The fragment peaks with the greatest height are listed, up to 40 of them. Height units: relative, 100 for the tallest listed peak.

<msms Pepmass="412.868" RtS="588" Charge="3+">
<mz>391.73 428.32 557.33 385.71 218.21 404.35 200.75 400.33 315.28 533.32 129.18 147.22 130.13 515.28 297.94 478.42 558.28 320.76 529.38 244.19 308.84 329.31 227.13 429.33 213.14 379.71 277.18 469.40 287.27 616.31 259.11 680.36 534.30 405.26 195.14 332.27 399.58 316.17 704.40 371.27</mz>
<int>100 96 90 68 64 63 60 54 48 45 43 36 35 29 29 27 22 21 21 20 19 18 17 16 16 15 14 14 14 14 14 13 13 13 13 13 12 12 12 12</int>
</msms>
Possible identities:
1. SRAIEM[Oxidation]EGEAK [0.99]
Modifications: oxidation on M6
Chemical formula: C49H85N15O20S
Monoisotopic mass: 1235.5816 Da
Share of listed intensity explained: 51%
Bonds covered: 8 of 10
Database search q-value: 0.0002
Organism: Ruminiclostridium cellulolyticum
Neutral mass: 1235.582 Da
Order not shown by the fragments: S1-R2, G8-E9
Peak assignments:
- y1, 147.22
- y2, 218.21
- y4, 404.35
- y5, 533.32
- y6, 680.36
- b2, 244.19
- b3, 315.28
- b4, 428.32
- b5, 557.33
- b6, 704.40
- y1-H2O, 129.18
- y5-H2O, 515.28
- b2-NH3, 227.13
- a3, 287.27
- b4 iso1, 429.33
- y5 iso1, 534.30
- b5 iso1, 558.28

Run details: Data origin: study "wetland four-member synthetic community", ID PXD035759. Experimental condition: organism: Ruminiclostridium cellulolyticum + Desulfovibrio vulgaris + Methanospirillum hungatei + Methanosaeta concilii; strain: H10 + Hildenborough + JF-1 + GP6; material: cells (quad-culture cell pellet); medium: modified VM medium with 10 g/L cellulose. Proteins were cut into peptides with trypsin. Instrument = LTQ Orbitrap Elite; fragmentation = HCD. Fragments were measured at unit resolution, so match them within 0.5 m/z.